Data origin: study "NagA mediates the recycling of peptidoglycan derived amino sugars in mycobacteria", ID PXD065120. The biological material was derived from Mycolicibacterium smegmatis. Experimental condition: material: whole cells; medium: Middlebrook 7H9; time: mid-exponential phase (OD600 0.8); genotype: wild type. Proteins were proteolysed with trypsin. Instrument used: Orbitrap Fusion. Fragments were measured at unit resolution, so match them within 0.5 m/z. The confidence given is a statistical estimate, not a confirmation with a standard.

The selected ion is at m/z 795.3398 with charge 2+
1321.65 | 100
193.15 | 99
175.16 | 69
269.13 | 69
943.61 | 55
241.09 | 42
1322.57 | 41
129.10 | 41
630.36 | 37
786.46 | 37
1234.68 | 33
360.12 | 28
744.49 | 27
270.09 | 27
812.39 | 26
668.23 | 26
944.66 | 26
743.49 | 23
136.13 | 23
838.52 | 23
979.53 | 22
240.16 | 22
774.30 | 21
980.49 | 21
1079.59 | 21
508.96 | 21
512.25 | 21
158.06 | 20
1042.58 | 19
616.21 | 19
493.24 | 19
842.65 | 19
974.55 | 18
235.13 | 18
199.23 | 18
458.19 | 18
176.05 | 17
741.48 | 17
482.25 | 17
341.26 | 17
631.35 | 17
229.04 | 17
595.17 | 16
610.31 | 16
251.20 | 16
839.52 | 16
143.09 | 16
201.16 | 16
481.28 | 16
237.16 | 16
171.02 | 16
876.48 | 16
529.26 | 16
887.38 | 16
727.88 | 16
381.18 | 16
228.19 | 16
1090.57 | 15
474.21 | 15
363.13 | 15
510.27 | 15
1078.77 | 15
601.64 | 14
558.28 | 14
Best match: HMSMESLYEYGSR, probability 0.99
Molecular formula: C67H100N18O23S2; Calculated monoisotopic mass: 1588.6650 Da; Precursor mass error: +0.0 ppm; Organism: Mycolicibacterium smegmatis
Peak labels:
1321.65 | 100 y(11)
193.15 | 99 ?
175.16 | 69 y(1)
269.13 | 69 b(2)
943.61 | 55 ?
241.09 | 42 a(2)
1322.57 | 41 y(11) isotope
129.10 | 41 ?
630.36 | 37 ?
786.46 | 37 p-H2O²⁺
1234.68 | 33 y(10)
360.12 | 28 ?
744.49 | 27 ?
270.09 | 27 ?
812.39 | 26 ?
668.23 | 26 ?
944.66 | 26 ?
743.49 | 23 ?
136.13 | 23 Y immonium
838.52 | 23 ?
979.53 | 22 b(8)
240.16 | 22 ?
774.30 | 21 y(6)
980.49 | 21 ?
1079.59 | 21 ?
508.96 | 21 ?
512.25 | 21 ?
158.06 | 20 y(1)-NH3
1042.58 | 19 ?
616.21 | 19 b(5)
493.24 | 19 ?
842.65 | 19 ?
974.55 | 18 y(8)
235.13 | 18 ?
199.23 | 18 ?
458.19 | 18 ?
176.05 | 17 ?
741.48 | 17 ?
482.25 | 17 y(4)
341.26 | 17 ?
631.35 | 17 ?
229.04 | 17 ?
595.17 | 16 ?
610.31 | 16 ?
251.20 | 16 b(2)-H2O
839.52 | 16 ?
143.09 | 16 ?
201.16 | 16 ?
481.28 | 16 ?
237.16 | 16 ?
171.02 | 16 ?
876.48 | 16 ?
529.26 | 16 ?
887.38 | 16 y(7)
727.88 | 16 ?
381.18 | 16 ?
228.19 | 16 ?
1090.57 | 15 b(9)-H2O
474.21 | 15 ?
363.13 | 15 ?
510.27 | 15 ?
1078.77 | 15 ?
601.64 | 14 ?
558.28 | 14 ?